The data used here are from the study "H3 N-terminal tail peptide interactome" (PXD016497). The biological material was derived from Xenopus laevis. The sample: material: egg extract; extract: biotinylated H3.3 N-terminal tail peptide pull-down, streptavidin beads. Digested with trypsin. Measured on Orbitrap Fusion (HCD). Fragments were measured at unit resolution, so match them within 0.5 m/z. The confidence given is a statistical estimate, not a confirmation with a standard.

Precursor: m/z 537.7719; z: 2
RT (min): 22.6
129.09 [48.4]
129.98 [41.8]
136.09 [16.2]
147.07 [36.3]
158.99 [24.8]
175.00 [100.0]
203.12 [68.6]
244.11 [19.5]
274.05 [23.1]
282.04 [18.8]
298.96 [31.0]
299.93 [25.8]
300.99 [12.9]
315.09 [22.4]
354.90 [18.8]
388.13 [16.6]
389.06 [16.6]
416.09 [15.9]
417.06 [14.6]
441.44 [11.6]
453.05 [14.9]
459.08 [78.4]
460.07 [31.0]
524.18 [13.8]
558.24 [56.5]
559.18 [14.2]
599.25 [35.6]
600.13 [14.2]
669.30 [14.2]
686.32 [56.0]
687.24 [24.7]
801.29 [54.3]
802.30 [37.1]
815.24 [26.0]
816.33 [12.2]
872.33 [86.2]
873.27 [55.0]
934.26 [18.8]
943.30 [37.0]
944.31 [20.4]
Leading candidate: MAADQVANVR 99%
Modified residues: none
Formula: C43H75N15O15S
Theoretical neutral mass: 1073.5288 Da
Mass error: +0.4 ppm
Bonds covered: 7 of 9
Interpreted peaks:
129.09 [48.4] = ?
129.98 [41.8] = ?
136.09 [16.2] = ?
147.07 [36.3] = ?
158.99 [24.8] = ?
175.00 [100.0] = y1 or a2
203.12 [68.6] = b2
244.11 [19.5] = ?
274.05 [23.1] = b3 or y2
282.04 [18.8] = ?
298.96 [31.0] = ?
299.93 [25.8] = ?
300.99 [12.9] = ?
315.09 [22.4] = ?
354.90 [18.8] = ?
388.13 [16.6] = y3
389.06 [16.6] = b4
416.09 [15.9] = ?
417.06 [14.6] = ?
441.44 [11.6] = ?
453.05 [14.9] = ?
459.08 [78.4] = y4
460.07 [31.0] = y4 isotope
524.18 [13.8] = ?
558.24 [56.5] = y5
559.18 [14.2] = y5 isotope
599.25 [35.6] = ?
600.13 [14.2] = ?
669.30 [14.2] = y6-NH3 or b7-H2O
686.32 [56.0] = y6
687.24 [24.7] = b7
801.29 [54.3] = y7
802.30 [37.1] = ?
815.24 [26.0] = ?
816.33 [12.2] = ?
872.33 [86.2] = y8
873.27 [55.0] = y8 isotope
934.26 [18.8] = ?
943.30 [37.0] = y9
944.31 [20.4] = y9 isotope